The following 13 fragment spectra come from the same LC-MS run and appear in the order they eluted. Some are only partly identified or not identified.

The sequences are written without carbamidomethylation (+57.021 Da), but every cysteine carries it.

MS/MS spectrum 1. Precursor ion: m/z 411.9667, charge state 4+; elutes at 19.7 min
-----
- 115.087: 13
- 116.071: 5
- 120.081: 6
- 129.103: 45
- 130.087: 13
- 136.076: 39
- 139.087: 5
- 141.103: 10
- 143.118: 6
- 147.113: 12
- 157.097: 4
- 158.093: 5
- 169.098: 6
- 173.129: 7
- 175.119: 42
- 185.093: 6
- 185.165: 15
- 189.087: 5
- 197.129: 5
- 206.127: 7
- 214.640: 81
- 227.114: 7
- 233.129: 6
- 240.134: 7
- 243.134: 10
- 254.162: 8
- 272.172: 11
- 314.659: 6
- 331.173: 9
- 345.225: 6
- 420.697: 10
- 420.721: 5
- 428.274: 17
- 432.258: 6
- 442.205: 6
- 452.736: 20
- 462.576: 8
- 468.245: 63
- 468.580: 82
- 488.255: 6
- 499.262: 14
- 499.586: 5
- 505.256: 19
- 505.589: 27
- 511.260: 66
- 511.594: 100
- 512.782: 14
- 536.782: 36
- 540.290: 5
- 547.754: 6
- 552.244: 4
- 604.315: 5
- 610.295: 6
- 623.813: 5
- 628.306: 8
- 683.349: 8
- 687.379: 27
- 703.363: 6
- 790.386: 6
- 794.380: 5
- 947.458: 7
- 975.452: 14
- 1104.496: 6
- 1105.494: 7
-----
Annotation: 175.119 (y1 +R); 428.274 (y3 +PR); 214.640 (y3^2); 452.736 (y7^2); 488.255 (y8^2 +A); 536.782 (y9^2 +P); 468.245 (y12^3 +SSR); 511.260 (y13^3 +E); 243.134 (b2 +LE); 158.093 (y1-NH3); 206.127 (y3-NH3^2); 540.290 (y4-NH3); 790.386 (y6-NH3); 331.173 (internal SSR); 136.076 (imm(Y)); 468.580 (y12^3 iso1); 511.594 (y13^3 iso1)
Putative peptide: LESSRPAPSYEPRR (prob. 99%)

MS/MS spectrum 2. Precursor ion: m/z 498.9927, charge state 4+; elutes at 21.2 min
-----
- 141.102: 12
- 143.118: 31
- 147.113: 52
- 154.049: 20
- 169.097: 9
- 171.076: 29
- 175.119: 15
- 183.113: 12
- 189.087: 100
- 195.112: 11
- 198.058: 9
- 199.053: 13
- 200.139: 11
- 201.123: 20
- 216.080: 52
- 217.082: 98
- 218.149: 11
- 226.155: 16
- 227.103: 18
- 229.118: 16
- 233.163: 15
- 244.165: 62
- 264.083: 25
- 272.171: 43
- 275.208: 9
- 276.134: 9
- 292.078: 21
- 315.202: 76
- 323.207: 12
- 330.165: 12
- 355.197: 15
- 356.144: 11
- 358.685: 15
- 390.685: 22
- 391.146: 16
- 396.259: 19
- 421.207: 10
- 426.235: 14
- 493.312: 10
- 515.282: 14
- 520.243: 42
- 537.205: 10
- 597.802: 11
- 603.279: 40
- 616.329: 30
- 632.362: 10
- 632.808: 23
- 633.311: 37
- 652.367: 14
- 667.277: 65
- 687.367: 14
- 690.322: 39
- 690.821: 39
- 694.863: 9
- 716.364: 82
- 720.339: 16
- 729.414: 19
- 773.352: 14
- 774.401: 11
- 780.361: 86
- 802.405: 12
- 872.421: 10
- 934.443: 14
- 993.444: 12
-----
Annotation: 147.113 (y1 +K); 275.208 (y2 +K); 632.362 (y5 +EEV); 729.414 (y6 +P); 292.078 (b2 +CM); 391.146 (b3 +V); 264.083 (a2)
Putative peptide: CMVSQATRNDTPEEVKK (prob. 90%)

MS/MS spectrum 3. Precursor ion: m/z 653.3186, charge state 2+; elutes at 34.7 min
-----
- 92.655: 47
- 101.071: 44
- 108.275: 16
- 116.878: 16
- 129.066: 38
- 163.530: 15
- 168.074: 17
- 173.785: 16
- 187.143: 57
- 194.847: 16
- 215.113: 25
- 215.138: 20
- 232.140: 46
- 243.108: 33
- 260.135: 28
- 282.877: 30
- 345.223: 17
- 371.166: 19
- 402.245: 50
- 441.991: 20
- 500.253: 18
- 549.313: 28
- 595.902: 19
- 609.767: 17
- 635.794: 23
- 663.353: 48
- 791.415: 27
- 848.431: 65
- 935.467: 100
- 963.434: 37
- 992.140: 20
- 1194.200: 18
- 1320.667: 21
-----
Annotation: 232.140 (y2 +GR); 345.223 (y3 +L); 402.245 (y4 +G); 549.313 (y5 +F); 663.353 (y6 +N); 791.415 (y7 +Q); 848.431 (y8 +G); 935.467 (y9 +S); 129.066 (b2 +GA); 243.108 (b3 +N); 371.166 (b4 +Q); 101.071 (a2); 215.113 (a3)
Putative peptide: GANQSGQNFGLGR (prob. 99%)

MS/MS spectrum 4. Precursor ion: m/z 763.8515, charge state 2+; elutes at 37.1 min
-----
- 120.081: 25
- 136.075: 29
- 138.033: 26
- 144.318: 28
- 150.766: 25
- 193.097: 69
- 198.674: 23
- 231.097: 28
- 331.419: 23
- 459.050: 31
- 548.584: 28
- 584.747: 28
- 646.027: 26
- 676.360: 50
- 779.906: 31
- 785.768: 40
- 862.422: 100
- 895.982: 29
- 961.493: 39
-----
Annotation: 676.360 (y7); 862.422 (y9 +GE); 961.493 (y10 +V); 193.097 (a2); 231.097 (internal TE); 136.075 (imm(Y))
Putative peptide: GYDTEVGEGGSQLSK (prob. 60%); alternatively another sequence or form (prob. 40%)

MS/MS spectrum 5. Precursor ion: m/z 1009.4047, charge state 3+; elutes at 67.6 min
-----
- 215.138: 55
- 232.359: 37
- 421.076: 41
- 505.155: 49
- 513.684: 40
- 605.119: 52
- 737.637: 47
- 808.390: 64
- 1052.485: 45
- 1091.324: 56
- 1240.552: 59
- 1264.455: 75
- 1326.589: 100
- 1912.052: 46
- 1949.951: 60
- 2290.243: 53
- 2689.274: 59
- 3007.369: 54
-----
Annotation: 808.390 (y6); 1326.589 (y12); 1264.455 (y23^2); 215.138 (b2 +TL)
Putative peptide: TLFHDDDDDDDMGAHSTSGADNEYNLR (prob. 60%); alternatively another sequence or form (prob. 40%)

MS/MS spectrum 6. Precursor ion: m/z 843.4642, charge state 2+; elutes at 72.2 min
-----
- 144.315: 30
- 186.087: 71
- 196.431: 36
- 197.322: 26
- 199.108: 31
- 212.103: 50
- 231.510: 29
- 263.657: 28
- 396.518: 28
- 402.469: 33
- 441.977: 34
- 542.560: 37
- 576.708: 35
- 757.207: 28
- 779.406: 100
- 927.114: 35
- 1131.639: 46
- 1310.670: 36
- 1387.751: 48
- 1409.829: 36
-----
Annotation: 1131.639 (y10); 1387.751 (y13 +ANA); 186.087 (b2 +NA)
Putative peptide: NAIANASSLAEVERLK (prob. 60%); alternatively another sequence or form (prob. 40%)

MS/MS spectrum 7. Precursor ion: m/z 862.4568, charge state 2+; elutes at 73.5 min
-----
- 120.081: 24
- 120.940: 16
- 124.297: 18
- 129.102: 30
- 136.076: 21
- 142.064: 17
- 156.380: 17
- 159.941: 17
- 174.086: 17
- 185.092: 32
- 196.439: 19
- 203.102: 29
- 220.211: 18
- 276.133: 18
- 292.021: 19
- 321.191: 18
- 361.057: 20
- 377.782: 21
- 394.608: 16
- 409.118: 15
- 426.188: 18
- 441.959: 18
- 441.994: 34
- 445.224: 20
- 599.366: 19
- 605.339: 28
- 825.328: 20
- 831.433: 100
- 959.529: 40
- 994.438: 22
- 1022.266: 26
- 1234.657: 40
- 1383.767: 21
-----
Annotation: 605.339 (y5); 831.433 (y7 +PE); 959.529 (y8 +K); 1234.657 (y10 +FQ); 203.102 (b2 +TT); 185.092 (b2-H2O); 120.081 (imm(F))
Putative peptide: TTLSSFQKPEFSVPR (prob. 90%)

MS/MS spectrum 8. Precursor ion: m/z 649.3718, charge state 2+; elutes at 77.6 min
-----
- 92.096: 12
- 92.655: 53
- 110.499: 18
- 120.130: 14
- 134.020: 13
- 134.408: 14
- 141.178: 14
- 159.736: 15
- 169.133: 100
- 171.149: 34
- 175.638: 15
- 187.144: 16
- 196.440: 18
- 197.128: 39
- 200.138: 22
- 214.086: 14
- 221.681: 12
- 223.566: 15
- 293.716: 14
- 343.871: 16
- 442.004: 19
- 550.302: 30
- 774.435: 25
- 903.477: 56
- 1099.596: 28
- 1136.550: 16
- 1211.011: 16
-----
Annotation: 774.435 (y7); 903.477 (y8 +E); 1099.596 (y10 +PV); 550.302 (y10^2); 171.149 (a2)
Putative peptide: VVPVEQAVSELK (prob. 90%)

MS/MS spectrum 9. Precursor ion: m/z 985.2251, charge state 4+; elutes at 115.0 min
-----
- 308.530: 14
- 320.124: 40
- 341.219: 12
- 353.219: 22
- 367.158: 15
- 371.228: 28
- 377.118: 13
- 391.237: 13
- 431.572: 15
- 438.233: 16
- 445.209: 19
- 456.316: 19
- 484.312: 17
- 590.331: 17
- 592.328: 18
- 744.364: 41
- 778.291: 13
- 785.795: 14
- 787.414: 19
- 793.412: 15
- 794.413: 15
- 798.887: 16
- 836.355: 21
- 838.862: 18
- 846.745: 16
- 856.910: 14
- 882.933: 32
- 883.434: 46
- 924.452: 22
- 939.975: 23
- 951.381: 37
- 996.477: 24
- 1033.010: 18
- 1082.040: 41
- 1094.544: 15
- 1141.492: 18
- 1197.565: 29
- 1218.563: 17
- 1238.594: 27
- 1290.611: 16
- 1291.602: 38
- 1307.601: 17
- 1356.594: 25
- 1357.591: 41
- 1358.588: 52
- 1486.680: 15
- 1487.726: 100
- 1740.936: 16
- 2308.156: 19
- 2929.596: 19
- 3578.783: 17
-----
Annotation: 438.233 (y4); 1238.594 (y11); 798.887 (y14^2 +ETK); 882.933 (y16^2 +PA); 1082.040 (y20^2); 1218.563 (b11); 838.862 (b15^2); 445.209 (b4-H2O); 883.434 (y16^2 iso1)
Putative peptide: VFSEKPANSEELDDDVVADLPAETKLDESQIDSGFK (prob. 60%); alternatively another sequence or form (prob. 40%)
Likely co-fragmented peptide: ISLGLPVGAVINCADNTGAK/2 at m/z 985.52, with 371.228 (b4); 484.312 (b5); 836.355 (y8); 1290.611 (y13)

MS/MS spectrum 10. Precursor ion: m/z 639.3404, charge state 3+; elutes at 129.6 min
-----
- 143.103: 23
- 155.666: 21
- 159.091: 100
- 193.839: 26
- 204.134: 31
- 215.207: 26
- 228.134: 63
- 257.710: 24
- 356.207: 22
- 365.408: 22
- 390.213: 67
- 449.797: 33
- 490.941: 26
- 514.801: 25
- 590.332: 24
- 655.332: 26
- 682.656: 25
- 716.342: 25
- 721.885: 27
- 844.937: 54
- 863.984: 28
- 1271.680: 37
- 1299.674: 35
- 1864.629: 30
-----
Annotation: 204.134 (y2 +GK); 390.213 (y3 +W); 590.332 (y5 +SL); 844.937 (y15^2); 228.134 (b2 +VQ); 655.332 (b12-NH3^2); 159.091 (imm(W))
Putative peptide: VQWSDAERAAIVSLWGK (prob. 90%)

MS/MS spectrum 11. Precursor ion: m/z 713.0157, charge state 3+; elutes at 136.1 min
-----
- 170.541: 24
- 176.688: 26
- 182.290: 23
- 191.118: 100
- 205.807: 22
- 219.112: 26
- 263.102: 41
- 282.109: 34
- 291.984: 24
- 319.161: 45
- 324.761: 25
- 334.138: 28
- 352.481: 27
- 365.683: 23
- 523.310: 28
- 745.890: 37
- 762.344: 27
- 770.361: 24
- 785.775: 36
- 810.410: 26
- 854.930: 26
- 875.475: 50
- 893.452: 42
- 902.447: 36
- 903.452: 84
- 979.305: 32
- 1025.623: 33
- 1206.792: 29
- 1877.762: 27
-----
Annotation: 319.161 (y3 +GDK); 810.410 (y14^2); 902.447 (y16^2 +PS); 219.112 (b2 +AF); 334.138 (b3 +D); 893.452 (y16-H2O^2); 191.118 (a2)
Putative peptide: AFDPSMPSTMRELLELGDK (prob. 60%); alternatively another sequence or form (prob. 40%)

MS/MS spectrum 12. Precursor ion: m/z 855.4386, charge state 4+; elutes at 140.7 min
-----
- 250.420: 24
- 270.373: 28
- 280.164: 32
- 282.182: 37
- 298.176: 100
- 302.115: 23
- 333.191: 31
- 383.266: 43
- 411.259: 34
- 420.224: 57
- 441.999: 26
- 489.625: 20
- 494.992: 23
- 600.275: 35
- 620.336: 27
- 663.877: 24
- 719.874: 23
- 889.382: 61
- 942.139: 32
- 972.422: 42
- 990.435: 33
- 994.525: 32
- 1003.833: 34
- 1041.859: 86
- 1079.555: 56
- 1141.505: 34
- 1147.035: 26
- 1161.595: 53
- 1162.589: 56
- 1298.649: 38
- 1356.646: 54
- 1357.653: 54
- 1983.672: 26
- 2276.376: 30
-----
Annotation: 333.191 (y2 +WK); 420.224 (y3 +S); 620.336 (y5 +SL); 1161.595 (y10); 1298.649 (y11 +H); 298.176 (b3 +SPL); 411.259 (b4 +L); 280.164 (b3-H2O); 383.266 (a4); 282.182 (internal APL); 1162.589 (y10 iso1)
Putative peptide: SPLLWDTSRQDAPLAVLEQHGDQLQSLSWK (prob. 60%); alternatively another sequence or form (prob. 40%)

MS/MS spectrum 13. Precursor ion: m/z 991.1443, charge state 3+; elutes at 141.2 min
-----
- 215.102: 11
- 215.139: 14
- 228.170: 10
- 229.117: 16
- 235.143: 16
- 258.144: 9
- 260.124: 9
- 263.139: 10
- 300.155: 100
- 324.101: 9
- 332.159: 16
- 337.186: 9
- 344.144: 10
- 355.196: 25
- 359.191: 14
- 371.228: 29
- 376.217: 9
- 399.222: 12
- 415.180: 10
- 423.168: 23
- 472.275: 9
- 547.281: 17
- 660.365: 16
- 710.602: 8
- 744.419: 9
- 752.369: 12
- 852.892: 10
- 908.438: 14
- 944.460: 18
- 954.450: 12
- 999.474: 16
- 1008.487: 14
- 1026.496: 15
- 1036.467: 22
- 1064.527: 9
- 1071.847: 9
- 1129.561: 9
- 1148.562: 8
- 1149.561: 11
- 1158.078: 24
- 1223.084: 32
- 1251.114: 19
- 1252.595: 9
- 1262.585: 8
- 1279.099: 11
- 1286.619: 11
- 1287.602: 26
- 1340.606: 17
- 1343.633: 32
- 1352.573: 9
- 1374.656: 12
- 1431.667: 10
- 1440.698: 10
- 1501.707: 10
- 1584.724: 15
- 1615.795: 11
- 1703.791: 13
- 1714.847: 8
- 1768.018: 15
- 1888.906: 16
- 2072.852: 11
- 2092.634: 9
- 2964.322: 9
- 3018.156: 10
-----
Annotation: 376.217 (y3 +TQK); 547.281 (y5 +GN); 660.365 (y6 +L); 1036.467 (y9 +CSE); 1149.561 (y10 +I); 1286.619 (y11 +H); 1343.633 (y12 +G); 908.438 (y16^2); 1064.527 (y19^2 +LQA); 300.155 (b3 +ALD); 399.222 (b4 +V); 258.144 (y2-NH3); 359.191 (y3-NH3); 999.474 (y18-NH3^2); 1252.595 (b12-NH3); 1340.606 (b25-NH3^2); 371.228 (a4); 344.144 (internal DVE)
Putative peptide: ALDVESDNLQALDMLGHICSELGNTQK (prob. 90%)

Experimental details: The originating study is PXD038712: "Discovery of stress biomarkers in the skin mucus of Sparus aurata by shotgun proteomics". Organism: Sparus aurata. Experimental condition: material: skin mucus; treatment: hypoxia. The digestion used trypsin. The mass spectrometer was Q Exactive.